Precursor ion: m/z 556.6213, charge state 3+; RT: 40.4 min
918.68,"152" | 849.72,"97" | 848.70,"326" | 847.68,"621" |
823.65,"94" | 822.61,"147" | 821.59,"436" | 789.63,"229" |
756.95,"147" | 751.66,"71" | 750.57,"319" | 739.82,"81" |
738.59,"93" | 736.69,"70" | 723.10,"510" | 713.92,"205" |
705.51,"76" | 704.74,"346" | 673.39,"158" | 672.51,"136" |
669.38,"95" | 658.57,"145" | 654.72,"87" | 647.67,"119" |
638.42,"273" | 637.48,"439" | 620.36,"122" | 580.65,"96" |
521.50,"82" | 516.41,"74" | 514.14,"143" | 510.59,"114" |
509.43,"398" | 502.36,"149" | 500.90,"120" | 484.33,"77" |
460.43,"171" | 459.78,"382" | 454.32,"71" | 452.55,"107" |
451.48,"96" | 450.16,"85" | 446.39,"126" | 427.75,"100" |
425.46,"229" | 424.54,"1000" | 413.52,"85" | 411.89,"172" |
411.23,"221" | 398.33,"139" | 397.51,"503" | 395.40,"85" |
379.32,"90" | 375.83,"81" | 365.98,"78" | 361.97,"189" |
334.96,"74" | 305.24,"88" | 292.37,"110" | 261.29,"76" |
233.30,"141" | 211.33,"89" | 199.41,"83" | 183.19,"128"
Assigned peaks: 233.30 (a2) | 261.29 (b2) | 305.24 (y3) | 375.83 (y7++ or b6++) | 424.54 (y8++) | 452.55 (y4) | 459.78 (y9++ or b8++) | 509.43 (y5) | 510.59 (y5 isotope) | 516.41 (b9++) | 580.65 (b10++) | 637.48 (y6) | 704.74 (y13++) | 750.57 (y7 or b6) | 821.59 (b7) | 822.61 (b7 isotope) | 847.68 (y8) | 848.70 (y8 isotope) | 918.68 (y9 or b8)
Rank 1: M(ox)LDM(ox)KVAPIQGFSAK [very strong, 99%]
Theoretical neutral mass: 1666.8423 Da
Error: -0.1 ppm
Explained intensity: 46%
Cleavages seen: 6 of 14
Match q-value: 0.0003
Protein match: Cytochrome c oxidase subunit 4 (COX4I1, A0A5G2QPD2)
Precursor neutral mass: 1666.842 Da

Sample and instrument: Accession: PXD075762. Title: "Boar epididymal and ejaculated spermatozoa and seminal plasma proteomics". Taxonomy: Sus scrofa domesticus. SDS protein extraction, SDS-PAGE (4-20%) cut into 20 bands, in-gel digestion, C18 zip-tip cleanup; nanoLC (PepMap C18 50 cm, 90 min gradient) on LTQ Orbitrap Velos, positive DDA top-20 CID. The sample: strain: Pietrain; material: epididymal spermatozoa; health: mature fertile; fraction: gel band 17; extract: SDS extraction, SDS-PAGE in-gel tryptic digest. Peptides were generated by digestion with trypsin. Instrument: LTQ Orbitrap Velos, CID. Fragment tolerance: 0.5 m/z.